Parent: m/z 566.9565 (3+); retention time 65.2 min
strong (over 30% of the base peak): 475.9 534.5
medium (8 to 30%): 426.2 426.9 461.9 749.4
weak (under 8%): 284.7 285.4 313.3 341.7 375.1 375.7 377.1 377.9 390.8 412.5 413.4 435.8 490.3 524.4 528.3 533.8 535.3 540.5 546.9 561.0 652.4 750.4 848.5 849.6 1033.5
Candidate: (+229.16)-RLS(+79.97)GGAVPSASMTR [90%]
Modifications: a TMT 6/10/11-plex tag on the N-terminus and phosphorylation on S3 | Calculated mass: 1697.8487 Da | Precursor mass error: -0.6 ppm | Cleavages seen: 4 of 13 | Species: Mus musculus | Measured neutral mass: 1697.848 Da | Order not shown by the fragments: R1-S3, P8-R14
Peak labels: 284.7 b3-98^2+ | 375.1 y7^2+ | 377.1 b6-98^2+ | 390.8 b5^2+ | 426.2 b6^2+ | 426.9 b7-98^2+ | 475.9 b7^2+ | 534.5 prec-98^3+ | 749.4 y7 | 750.4 y7 isotope | 848.5 y8 | 849.6 y8 isotope | 1033.5 y11

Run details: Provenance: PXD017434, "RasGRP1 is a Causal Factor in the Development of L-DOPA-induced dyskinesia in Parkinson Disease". The specimen is from Mus musculus. Sample conditions: material: striatum; treatment: L-DOPA; extract: phosphopeptide enrichment (Fe-NTA). The protease used was trypsin. Instrument used: Orbitrap Fusion. Fragmentation used: CID. Low-resolution MS/MS; allow 0.5 m/z on fragment masses.